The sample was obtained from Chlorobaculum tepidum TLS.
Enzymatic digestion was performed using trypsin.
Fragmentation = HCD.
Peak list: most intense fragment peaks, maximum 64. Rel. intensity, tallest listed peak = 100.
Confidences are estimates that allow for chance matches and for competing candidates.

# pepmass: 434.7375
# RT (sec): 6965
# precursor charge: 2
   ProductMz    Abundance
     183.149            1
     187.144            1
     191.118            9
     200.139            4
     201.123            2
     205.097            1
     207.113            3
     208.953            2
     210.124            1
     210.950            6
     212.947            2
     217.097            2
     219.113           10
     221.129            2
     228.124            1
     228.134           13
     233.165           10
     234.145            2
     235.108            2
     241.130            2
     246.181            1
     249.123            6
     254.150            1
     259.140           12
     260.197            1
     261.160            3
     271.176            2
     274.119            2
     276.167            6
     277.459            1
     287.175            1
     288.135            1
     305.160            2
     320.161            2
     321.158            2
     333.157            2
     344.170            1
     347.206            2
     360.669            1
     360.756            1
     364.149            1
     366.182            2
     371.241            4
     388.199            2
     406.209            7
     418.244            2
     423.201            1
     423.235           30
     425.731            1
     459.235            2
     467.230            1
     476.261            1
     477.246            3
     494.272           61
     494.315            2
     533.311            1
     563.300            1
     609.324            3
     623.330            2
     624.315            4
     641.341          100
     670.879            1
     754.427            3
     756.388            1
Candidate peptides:
1. GGIFAFTR, confident
Precursor mass error: +0.2 ppm | Intensity explained: 80% | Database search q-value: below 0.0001 | Protein match: 7-alpha-hydroxysteroid dehydrogenase (hdhA, Q8KDX4) | Position in protein: 160-167 | Protein's organism: Chlorobaculum tepidum | Measured neutral mass: 867.460 Da | Stretches of unproven order: T7-R8
Fragment annotation: internal FA-CO (191.118), a3+ (200.139), b3-H2O+ (210.124), internal FA (219.113), internal FT-CO (221.129), b3+ (228.134), internal IF-CO (233.165), internal FT (249.123), y2-NH3+ (259.140), internal IF (261.160), y2+ (276.167), internal AFT (320.161), internal FAF (366.182), y3-NH3+ (406.209), y3+ (423.235), precursor-H2O++ (425.731), internal FAFT (467.230), y4-H2O+ (476.261), y4-NH3+ (477.246), y4+ (494.272), y5-H2O+ (623.330), y5-NH3+ (624.315), y5+ (641.341), y6+ (754.427)